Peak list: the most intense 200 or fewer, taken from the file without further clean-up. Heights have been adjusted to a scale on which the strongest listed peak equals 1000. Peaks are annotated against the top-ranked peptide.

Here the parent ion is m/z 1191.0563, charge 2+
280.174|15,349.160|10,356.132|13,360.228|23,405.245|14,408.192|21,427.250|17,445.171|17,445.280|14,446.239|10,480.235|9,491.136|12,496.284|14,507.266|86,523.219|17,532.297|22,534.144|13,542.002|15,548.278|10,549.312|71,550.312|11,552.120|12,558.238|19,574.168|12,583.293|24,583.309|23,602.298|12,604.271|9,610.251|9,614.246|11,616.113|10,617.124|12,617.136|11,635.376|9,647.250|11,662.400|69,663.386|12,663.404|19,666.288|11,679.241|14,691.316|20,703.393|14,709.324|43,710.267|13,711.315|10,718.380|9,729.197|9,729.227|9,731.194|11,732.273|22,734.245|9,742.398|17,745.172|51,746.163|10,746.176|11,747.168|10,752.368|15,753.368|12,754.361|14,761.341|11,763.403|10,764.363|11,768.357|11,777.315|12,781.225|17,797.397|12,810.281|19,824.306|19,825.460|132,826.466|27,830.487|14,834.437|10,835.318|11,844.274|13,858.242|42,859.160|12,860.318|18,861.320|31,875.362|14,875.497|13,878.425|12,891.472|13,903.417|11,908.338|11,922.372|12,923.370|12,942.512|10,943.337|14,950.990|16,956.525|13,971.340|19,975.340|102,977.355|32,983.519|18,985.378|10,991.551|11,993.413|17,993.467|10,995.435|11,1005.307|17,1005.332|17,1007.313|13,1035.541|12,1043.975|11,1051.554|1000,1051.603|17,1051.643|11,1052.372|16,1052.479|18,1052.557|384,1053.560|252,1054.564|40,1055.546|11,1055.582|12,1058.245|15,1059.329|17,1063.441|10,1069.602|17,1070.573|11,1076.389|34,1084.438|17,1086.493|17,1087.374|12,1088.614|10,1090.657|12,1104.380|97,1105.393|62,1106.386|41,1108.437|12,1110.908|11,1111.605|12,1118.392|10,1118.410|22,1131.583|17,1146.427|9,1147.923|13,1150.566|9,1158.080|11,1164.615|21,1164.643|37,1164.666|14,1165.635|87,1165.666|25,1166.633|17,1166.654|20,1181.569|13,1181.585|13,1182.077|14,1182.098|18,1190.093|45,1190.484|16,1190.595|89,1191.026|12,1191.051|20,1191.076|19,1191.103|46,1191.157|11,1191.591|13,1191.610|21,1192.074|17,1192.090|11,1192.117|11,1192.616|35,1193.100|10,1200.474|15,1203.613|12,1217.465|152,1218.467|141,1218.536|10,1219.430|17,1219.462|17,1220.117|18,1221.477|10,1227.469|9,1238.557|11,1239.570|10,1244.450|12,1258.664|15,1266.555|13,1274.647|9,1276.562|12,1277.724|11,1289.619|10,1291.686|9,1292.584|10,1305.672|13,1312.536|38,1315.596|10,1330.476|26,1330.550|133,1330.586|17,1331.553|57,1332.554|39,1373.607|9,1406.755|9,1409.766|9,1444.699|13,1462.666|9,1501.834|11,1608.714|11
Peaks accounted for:
- 549.312: y4
- 662.400: y5
- 825.460: y6
- 1051.554: y8
- 1164.643: y9
- 1277.724: y10
- 1406.755: y11
- 360.228: b3
- 507.266: b4
- 709.324: b6
- 860.318: b7
- 975.340: b8
- 1104.380: b9
- 1217.465: b10
- 1330.550: b11
- 604.271: b5-H2O
- 691.316: b6-H2O
- 1266.555: b11-CH4SO
- 1312.536: b11-H2O
- 1076.389: a9
- 1191.051: precursor²⁺
- 408.192: int. FIM[Oxidation]
- 523.219: int. FIM[Oxidation]D
- 764.363: int. PEYLNF
- 550.312: y4+i
- 663.404: y5+i
- 826.466: y6+i
- 1105.393: b9+i
- 1218.467: b10+i
- 1219.462: b10+2i
- 1331.553: b11+i
- 1332.554: b11+2i
Potential peptides:
1. VFIM[Oxidation]DSC[Trioxidation]DELIPEYLNFIR	90%
Modifications: oxidation on M4 and trioxidation on C7; Formula: C106H161N23O35S2; Theoretical neutral mass: 2380.0967 Da; Mass error: +0.6 ppm; Explained intensity: 44%; Bonds covered: 11 of 18; Protein: Heat shock protein HSP 90-beta (HSP90AB1, P08238); Residues: 360-378; Neutral mass: 2380.098 Da

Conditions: This sample is of Homo sapiens origin. Experimental condition: material: cerebral cortex; clinical group: chronic traumatic encephalopathy; extract: sarkosyl-insoluble fraction. The digestion used trypsin. Measurements were performed with timsTOF Pro as the instrument.